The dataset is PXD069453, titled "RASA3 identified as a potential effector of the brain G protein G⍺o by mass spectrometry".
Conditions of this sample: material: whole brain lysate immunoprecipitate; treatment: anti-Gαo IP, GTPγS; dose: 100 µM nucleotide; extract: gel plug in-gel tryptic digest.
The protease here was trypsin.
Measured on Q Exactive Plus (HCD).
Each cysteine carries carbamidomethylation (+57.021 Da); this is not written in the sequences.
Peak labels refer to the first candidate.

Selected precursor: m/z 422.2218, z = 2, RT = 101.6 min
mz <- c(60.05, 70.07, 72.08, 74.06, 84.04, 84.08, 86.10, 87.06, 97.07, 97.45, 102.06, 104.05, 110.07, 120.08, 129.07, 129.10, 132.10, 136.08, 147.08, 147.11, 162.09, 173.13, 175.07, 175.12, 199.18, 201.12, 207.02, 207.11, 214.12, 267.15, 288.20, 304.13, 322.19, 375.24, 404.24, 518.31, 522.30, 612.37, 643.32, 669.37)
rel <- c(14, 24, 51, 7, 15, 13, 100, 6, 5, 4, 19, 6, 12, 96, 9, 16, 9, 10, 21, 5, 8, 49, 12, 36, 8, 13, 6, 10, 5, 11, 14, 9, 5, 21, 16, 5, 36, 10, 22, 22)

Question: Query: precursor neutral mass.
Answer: That works out to 842.429 Da: (m/z − 1.00728) × 2.

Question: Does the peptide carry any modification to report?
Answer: No, none to report.

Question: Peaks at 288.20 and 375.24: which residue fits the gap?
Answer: The difference is 87.04, which corresponds to serine (S), residue mass 87.03.

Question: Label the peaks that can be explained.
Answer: 175.12 -> y1 +R | 288.20 -> y2 +L | 375.24 -> y3 +S | 522.30 -> y4 +F | 669.37 -> y5 +F | 175.07 -> b2 +SS | 304.13 -> b3-18 | 60.05 -> a1 | 147.08 -> a2 | 173.13 -> SL-28 internal | 201.12 -> SL internal | 86.10 -> Imm-L/I | 120.08 -> Imm-F

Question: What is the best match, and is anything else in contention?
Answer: SSFFSLR
Posterior probability: 0.99

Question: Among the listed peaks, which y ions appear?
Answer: y1, y2, y3, y4 and y5.

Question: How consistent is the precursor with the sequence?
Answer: Since the calculated m/z is 422.2216, the error works out to +0.5 ppm.

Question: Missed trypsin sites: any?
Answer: No site was missed.